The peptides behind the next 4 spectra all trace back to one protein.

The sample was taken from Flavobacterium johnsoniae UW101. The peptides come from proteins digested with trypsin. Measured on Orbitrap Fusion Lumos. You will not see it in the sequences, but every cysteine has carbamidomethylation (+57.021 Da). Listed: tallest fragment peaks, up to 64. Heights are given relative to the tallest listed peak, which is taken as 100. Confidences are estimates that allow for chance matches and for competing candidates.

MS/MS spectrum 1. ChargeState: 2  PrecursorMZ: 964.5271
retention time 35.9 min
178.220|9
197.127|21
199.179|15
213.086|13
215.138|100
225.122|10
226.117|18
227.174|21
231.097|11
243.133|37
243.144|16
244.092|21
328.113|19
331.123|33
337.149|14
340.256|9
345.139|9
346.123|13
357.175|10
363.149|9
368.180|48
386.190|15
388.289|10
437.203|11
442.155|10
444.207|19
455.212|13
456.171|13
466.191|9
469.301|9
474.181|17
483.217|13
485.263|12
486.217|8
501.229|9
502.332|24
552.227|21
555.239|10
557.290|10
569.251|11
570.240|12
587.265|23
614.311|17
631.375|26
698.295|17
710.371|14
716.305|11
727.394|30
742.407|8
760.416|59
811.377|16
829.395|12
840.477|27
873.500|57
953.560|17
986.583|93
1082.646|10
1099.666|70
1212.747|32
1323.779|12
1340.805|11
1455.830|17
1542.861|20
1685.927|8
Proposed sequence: EIE(+14.02)SDQLILIEENKIK (confidence 90%)
Interpreted peaks: 199.18 [internal LI-CO], 213.09 [internal E(+14.02)S-H2O], 215.14 [a(2)], 225.12 [b(2)-H2O], 227.17 [internal LI], 231.10 [internal E(+14.02)S], 243.13 [b(2)], 243.14 [internal NK], 244.09 [internal DQ], 328.11 [internal E(+14.02)SD-H2O], 331.12 [internal SDQ], 340.26 [internal LIL], 346.12 [internal E(+14.02)SD], 357.18 [internal DQL], 368.18 [b(3)-H2O], 386.19 [b(3)], 388.29 [y(3)], 444.21 [internal SDQL], 455.21 [b(4)-H2O], 469.30 [internal ILIE], 474.18 [internal E(+14.02)SDQ], 486.22 [internal IEEN], 501.23 [internal EENK], 502.33 [y(4)], 570.24 [b(5)-H2O], 631.38 [y(5)], 698.30 [b(6)-H2O], 716.31 [b(6)], 742.41 [y(6)-H2O], 760.42 [y(6)], 811.38 [b(7)-H2O], 829.40 [b(7)], 873.50 [y(7)], 986.58 [y(8)], 1082.65 [y(9)-NH3], 1099.67 [y(9)], 1212.75 [y(10)], 1323.78 [y(11)-NH3], 1340.81 [y(11)], 1455.83 [y(12)], 1542.86 [y(13)], 1685.93 [y(14)]

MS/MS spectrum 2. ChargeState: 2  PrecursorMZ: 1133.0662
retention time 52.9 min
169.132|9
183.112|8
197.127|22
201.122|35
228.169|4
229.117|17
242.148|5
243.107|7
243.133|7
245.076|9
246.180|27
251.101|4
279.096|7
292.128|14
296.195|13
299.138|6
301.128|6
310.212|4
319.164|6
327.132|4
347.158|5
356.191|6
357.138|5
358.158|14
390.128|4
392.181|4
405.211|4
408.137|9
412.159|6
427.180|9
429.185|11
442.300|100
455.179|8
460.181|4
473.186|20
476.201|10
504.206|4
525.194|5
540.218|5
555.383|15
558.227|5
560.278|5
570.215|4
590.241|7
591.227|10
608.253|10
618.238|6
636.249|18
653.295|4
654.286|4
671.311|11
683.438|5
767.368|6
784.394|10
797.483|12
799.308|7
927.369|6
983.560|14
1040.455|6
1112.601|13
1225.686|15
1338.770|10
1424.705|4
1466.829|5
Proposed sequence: N(+0.98)LEDYYQILEWNQLPVVK (confidence 99%)
Interpreted peaks: 169.13 [internal PV-CO], 197.13 [internal PV], 201.12 [a(2)], 228.17 [y(2)-H2O], 229.12 [b(2)], 242.15 [internal QI], 243.11 [internal NQ], 243.13 [internal LE], 245.08 [internal ED], 246.18 [y(2)], 251.10 [internal DY-CO], 279.10 [internal DY], 292.13 [internal YQ], 296.20 [internal PVV], 299.14 [internal YY-CO], 301.13 [internal WN], 310.21 [internal LPV], 327.13 [internal YY], 356.19 [internal NQL], 358.16 [b(3)], 390.13 [internal EDY-H2O], 405.21 [internal YQI], 408.14 [internal EDY], 429.19 [internal WNQ], 442.30 [y(4)], 455.18 [b(4)-H2O], 473.19 [b(4)], 555.38 [y(5)], 558.23 [internal EWNQ], 570.22 [internal DYYQ], 608.25 [a(5)], 618.24 [b(5)-H2O], 636.25 [b(5)], 683.44 [y(6)], 797.48 [y(7)], 799.31 [b(6)], 927.37 [b(7)], 983.56 [y(8)], 1040.46 [b(8)], 1112.60 [y(9)], 1225.69 [y(10)], 1338.77 [y(11)], 1466.83 [y(12)]

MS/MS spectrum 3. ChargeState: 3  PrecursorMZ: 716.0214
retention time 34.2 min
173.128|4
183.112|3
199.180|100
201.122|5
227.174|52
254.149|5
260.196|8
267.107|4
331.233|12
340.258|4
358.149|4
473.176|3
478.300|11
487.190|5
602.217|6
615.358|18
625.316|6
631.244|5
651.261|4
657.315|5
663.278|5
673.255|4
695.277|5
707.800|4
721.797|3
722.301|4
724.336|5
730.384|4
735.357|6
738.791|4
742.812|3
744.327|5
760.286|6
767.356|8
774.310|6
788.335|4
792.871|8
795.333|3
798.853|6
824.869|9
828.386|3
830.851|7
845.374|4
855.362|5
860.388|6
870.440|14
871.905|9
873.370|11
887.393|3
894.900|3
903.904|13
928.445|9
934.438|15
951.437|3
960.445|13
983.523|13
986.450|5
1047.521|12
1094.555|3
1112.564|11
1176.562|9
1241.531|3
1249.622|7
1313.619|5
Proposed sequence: LLLSAN(+0.98)GYHEIGM(+15.99)DHFALK (confidence 99%)
Interpreted peaks: 173.13 [internal LS-CO], 183.11 [internal LS-H2O], 199.18 [a(2)], 201.12 [internal LS], 227.17 [b(2)], 260.20 [y(2)], 267.11 [internal HE], 331.23 [y(3)], 340.26 [b(3)], 358.15 [internal GYH], 473.18 [internal N(+0.98)GYH], 478.30 [y(4)], 487.19 [internal GYHE], 615.36 [y(5)], 625.32 [y(11)-CH4SO²⁺], 657.32 [y(11)²⁺], 730.38 [y(6)], 735.36 [y(13)-CH4SO²⁺], 767.36 [y(13)²⁺], 792.87 [y(14)-CH4SO²⁺], 824.87 [y(14)²⁺], 828.39 [y(15)-CH4SO²⁺], 860.39 [y(15)²⁺], 870.44 [y(8)-CH4SO], 871.91 [y(16)-CH4SO²⁺], 894.90 [y(16)-H2O²⁺], 903.90 [y(16)²⁺], 928.45 [y(17)-CH4SO²⁺], 934.44 [y(8)], 951.44 [y(17)-H2O²⁺], 960.45 [y(17)²⁺], 983.52 [y(9)-CH4SO], 1047.52 [y(9)], 1112.56 [y(10)-CH4SO], 1176.56 [y(10)], 1249.62 [y(11)-CH4SO], 1313.62 [y(11)]

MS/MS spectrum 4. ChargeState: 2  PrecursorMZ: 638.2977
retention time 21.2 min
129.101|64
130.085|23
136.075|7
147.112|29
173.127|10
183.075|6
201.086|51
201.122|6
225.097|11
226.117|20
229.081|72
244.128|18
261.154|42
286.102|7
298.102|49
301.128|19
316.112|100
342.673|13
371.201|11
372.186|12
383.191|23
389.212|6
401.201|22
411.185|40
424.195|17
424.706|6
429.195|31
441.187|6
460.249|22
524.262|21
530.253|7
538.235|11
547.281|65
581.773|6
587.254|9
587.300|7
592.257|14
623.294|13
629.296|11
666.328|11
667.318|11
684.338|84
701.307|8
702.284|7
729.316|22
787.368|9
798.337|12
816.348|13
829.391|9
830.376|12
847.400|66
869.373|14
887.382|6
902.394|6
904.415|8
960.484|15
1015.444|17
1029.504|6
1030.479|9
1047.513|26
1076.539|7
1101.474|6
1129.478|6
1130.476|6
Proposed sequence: (+26.02)-SDSLYHSAQNK (confidence 90%)
Interpreted peaks: 129.10 [y(1)-H2O], 130.09 [y(1)-NH3], 136.08 [immonium Y], 147.11 [y(1)], 173.13 [internal SL-CO], 201.09 [a(2)], 201.12 [internal SL], 225.10 [internal HS], 229.08 [b(2)], 244.13 [y(2)-NH3], 261.15 [y(2)], 298.10 [b(3)-H2O], 301.13 [internal YH], 316.11 [b(3)], 342.67 [y(6)²⁺], 371.20 [y(3)-H2O], 372.19 [y(3)-NH3], 389.21 [y(3)], 401.20 [a(4)], 411.19 [b(4)-H2O], 429.20 [b(4)], 460.25 [y(4)], 524.26 [y(9)²⁺], 530.25 [y(5)-NH3], 547.28 [y(5)], 581.77 [y(10)²⁺], 592.26 [b(5)], 629.30 [prec-H2O²⁺], 666.33 [y(6)-H2O], 667.32 [y(6)-NH3], 684.34 [y(6)], 729.32 [b(6)], 798.34 [b(7)-H2O], 816.35 [b(7)], 829.39 [y(7)-H2O], 830.38 [y(7)-NH3], 847.40 [y(7)], 869.37 [b(8)-H2O], 887.38 [b(8)], 960.48 [y(8)], 1015.44 [b(9)], 1029.50 [y(9)-H2O], 1047.51 [y(9)], 1129.48 [b(10)], 1130.48 [b(10) 13C]

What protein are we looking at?
Coproporphyrinogen-III oxidase (Fjoh_2542, A5FGU6).

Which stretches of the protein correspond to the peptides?
LLLSANGYHEIGMDHFALK (276-294), SDSLYHSAQNK (295-305), NLEDYYQILEWNQLPVVK (343-360), EIESDQLILIEENKIK (405-420).

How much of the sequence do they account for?
The covered part amounts to 64 of 454 residues (14%).